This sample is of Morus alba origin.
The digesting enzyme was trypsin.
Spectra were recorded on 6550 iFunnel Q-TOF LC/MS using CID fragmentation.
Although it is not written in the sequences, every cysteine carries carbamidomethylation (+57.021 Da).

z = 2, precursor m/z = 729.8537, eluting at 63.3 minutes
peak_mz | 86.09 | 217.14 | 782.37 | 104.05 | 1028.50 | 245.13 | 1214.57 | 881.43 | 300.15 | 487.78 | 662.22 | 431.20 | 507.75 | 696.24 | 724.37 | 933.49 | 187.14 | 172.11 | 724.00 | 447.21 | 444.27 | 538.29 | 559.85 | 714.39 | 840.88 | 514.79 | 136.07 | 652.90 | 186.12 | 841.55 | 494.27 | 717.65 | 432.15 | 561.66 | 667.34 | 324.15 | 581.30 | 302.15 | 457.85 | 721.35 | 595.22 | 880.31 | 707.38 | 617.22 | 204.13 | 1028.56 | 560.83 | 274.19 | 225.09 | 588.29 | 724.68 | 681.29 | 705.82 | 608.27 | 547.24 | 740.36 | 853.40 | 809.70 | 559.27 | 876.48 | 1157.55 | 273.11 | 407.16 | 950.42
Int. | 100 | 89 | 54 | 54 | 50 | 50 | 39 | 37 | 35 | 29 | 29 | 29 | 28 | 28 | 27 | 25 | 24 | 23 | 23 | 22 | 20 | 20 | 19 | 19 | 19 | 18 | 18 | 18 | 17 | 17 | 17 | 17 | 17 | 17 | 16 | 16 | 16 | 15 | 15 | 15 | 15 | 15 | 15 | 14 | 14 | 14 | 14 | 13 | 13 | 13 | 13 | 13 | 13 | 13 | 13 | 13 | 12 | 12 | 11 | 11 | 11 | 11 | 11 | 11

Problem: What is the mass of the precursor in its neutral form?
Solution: First m/z − 1.00728, then × 2: 1457.693 Da.

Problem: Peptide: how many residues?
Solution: Residues: 12.

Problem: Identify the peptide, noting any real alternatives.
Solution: MLGEFVDEYTVR - 0.99

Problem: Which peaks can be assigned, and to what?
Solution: y2 (274.19); y4 (538.29); y5 (667.34); y6 (782.37); y7 (881.43); y8 (1028.50); y9 (1157.55); y10 (1214.57); b2 (245.13); b3 (302.15); b4 (431.20); a2 (217.14); imm L/I (86.09); imm M (104.05); imm Y (136.07)

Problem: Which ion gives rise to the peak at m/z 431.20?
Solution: m/z 431.20 is assigned as b4, that is, the first 4 residues (MLGE), charge 1+.